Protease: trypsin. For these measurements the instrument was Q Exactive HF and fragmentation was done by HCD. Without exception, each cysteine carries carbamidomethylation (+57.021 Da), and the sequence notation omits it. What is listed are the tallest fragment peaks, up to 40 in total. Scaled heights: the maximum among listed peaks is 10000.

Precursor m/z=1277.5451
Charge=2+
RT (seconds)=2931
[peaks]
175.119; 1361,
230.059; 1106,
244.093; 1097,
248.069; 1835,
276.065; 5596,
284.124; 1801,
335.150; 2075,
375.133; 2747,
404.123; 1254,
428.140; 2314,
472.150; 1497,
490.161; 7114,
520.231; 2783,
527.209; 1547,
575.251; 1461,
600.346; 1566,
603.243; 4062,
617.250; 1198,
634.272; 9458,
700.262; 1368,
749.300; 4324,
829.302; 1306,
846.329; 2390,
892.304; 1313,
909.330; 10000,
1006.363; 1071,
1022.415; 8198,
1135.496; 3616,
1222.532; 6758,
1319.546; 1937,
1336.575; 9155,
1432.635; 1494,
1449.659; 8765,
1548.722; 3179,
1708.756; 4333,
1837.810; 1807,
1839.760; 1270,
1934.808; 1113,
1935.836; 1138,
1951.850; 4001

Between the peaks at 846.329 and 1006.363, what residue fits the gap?
Observed difference: 160.034. Matching residue: cysteine (C) with carbamidomethylation. Residue mass: 160.031.

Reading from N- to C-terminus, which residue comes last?
R = arginine.

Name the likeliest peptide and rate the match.
N[Deamidated]CVDINECVLNSLLCDNGQCR
Probability: 0.99
Could also be: none found

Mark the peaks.
175.119 y1+, 244.093 int(NE), 248.069 a2+, 276.065 b2+, 335.150 y2+, 375.133 b3+, 404.123 int(NEC), 472.150 b4-H2O+, 490.161 b4+, 520.231 y4+, 575.251 a5+, 603.243 b5+, 617.250 y5-NH3+, 634.272 y5+, 700.262 b6-NH3+, 749.300 y6+, 829.302 b7-NH3+, 846.329 b7+, 892.304 y7-NH3+, 909.330 y7+, 1006.363 b8+, 1022.415 y8+, 1135.496 y9+, 1222.532 y10+, 1319.546 y11-NH3+, 1336.575 y11+, 1432.635 y12-NH3+, 1449.659 y12+, 1548.722 y13+, 1708.756 y14+, 1837.810 y15+, 1934.808 y16-NH3+, 1951.850 y16+

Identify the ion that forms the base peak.
m/z 909.330 corresponds to y7+, i.e. the last 7 residues (CDNGQCR), charge 1+.

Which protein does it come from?
Fibrillin-1 (FBN1, Q9TV36), residues 762 to 782 (shared; other genes: 8).